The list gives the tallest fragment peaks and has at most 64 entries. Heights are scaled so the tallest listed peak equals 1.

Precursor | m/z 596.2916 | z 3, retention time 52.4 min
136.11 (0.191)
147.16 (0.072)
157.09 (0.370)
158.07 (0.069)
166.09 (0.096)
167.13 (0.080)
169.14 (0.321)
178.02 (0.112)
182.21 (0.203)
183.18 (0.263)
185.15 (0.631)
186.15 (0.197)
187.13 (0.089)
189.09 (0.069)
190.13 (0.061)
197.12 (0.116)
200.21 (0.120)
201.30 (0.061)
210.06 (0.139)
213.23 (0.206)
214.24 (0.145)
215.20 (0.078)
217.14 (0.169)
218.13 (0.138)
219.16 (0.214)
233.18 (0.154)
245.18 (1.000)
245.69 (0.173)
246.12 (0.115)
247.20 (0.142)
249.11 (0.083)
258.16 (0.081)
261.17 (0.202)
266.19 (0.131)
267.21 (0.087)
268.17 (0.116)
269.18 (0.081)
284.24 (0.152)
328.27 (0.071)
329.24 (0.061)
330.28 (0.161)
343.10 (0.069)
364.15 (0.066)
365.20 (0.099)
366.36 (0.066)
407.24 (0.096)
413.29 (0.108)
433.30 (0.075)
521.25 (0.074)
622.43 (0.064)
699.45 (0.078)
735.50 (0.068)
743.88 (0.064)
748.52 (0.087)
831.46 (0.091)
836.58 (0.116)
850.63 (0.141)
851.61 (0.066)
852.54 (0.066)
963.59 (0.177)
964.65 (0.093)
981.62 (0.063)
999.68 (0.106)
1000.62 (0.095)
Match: SPVFLYEDHTGKPAPE [99%]
Modifications: none | Monoisotopic mass: 1785.8574 Da | Precursor error: -2.5 ppm | Explained intensity: 33% | Backbone bonds with an ion: 7 of 15 | Neutral mass: 1785.853 Da | Stretches of unproven order: F4-L5, Y6-H9, T10-K12, P13-A14, P15-E16
Peaks accounted for:
- y2, 245.18
- b2, 185.15
- a2, 157.09
- Y immonium, 136.11
- b3, 284.24
- y15++, 850.63
- b3-H2O, 266.19
- y8 or b7, 836.58
- y4, 413.29
- y7, 699.45
- y11++, 622.43

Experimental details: The sample was digested using trypsin. Dissociation method: HCD. Low-resolution MS/MS; allow 0.5 m/z on fragment masses.